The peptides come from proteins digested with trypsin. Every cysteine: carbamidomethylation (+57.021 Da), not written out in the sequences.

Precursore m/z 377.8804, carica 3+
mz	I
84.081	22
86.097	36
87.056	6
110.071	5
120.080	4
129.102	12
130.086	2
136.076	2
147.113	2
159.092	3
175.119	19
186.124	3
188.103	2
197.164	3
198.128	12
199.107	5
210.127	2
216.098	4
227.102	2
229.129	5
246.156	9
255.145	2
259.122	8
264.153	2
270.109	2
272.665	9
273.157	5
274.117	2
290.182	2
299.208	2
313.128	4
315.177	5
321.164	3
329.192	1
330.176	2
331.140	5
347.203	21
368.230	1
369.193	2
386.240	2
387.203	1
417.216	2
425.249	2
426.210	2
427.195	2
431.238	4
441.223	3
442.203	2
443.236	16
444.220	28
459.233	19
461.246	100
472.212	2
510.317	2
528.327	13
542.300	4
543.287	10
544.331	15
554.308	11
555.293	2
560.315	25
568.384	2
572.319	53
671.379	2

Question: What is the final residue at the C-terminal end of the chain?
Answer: Arginine, i.e. R.

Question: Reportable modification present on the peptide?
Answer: No, nothing to report.

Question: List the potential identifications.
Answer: KGSWLVNTAR (near certain, 99%)

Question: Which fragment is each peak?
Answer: {"y(4)": 461.246, "b(5)": 572.319, "Imm-L/I": 86.097, "y(4)-NH3": 444.220, "y(5)": 560.315, "Imm-K-NH3": 84.081, "y(3)": 347.203, "y(1)": 175.119, "b(4)": 459.233, "y(4)-H2O": 443.236, "b(5)-H2O": 554.308, "y(5)-NH3": 543.287, "y(2)": 246.156, "Imm-N": 87.056, "y(2)-NH3": 229.129, "internal-GSW": 331.140, "b(3)": 273.157, "internal-NT": 216.098, "internal-GSW-H2O": 313.128, "y(5)-H2O": 542.300, "a(4)": 431.238, "b(2)": 186.124, "b(4)-H2O": 441.223, "Imm-W": 159.092, "y(3)-NH3": 330.176, "internal-SW": 274.117, "b(3)-H2O": 255.145, "b(5)-NH3": 555.293, "internal-SWL-H2O": 369.193, "b(4)-NH3": 442.203, "internal-NT-CO": 188.103, "internal-SWL": 387.203, "y(3)-H2O": 329.192}

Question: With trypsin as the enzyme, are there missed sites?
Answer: The peptide has 1, after K1.